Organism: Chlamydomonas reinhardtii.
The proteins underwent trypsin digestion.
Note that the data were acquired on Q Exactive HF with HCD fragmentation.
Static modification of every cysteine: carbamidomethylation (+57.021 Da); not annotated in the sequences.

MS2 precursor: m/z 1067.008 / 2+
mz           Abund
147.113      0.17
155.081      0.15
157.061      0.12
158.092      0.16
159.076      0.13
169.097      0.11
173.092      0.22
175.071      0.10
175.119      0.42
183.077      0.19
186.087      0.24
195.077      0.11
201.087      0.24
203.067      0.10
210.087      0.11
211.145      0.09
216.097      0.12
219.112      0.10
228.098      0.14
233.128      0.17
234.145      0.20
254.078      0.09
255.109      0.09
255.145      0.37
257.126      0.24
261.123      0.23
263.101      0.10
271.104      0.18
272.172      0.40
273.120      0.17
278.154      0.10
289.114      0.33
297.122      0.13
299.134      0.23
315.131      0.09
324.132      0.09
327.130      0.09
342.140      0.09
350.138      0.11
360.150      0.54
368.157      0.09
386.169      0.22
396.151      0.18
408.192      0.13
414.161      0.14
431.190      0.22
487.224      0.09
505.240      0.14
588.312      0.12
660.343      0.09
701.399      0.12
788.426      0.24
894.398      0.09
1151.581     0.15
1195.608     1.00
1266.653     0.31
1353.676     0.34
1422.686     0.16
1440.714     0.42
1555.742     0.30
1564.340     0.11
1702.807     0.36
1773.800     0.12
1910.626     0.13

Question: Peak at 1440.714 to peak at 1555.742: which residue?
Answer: Here the gap is 115.028, a match for aspartate (D) with its residue mass of 115.027.

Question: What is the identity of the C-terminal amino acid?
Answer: R, that is, arginine.

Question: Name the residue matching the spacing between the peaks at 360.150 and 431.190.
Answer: Gap: 71.040 | Match: alanine (A) | Residue mass: 71.037

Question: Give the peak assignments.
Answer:
175.119,y1 +R
272.172,y2 +P
588.312,y6
701.399,y7 +L
788.426,y8 +S
1195.608,y11 +PYF
1266.653,y12 +A
1353.676,y13 +S
1440.714,y14 +S
1555.742,y15 +D
1702.807,y16 +F
175.071,b2 +SS
289.114,b3 +N
360.150,b4 +A
431.190,b5 +A
158.092,y1-NH3
255.145,y2-NH3
1422.686,y14-H2O
157.061,b2-H2O
271.104,b3-H2O
342.140,b4-H2O
414.161,b5-NH3
261.123,a3
159.076,int(SA)
169.097,int(AP)
186.087,int(NA)
203.067,int(DS)
216.097,int(ASG)
219.112,int(AF)
255.109,int(SNA-H2O)
257.126,int(NAA)
263.101,int(FD)
273.120,int(SNA)
350.138,int(FDS)
408.192,int(PYF)

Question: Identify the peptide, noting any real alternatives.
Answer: SSNAAFDSSAPYFSLASGTPR, confident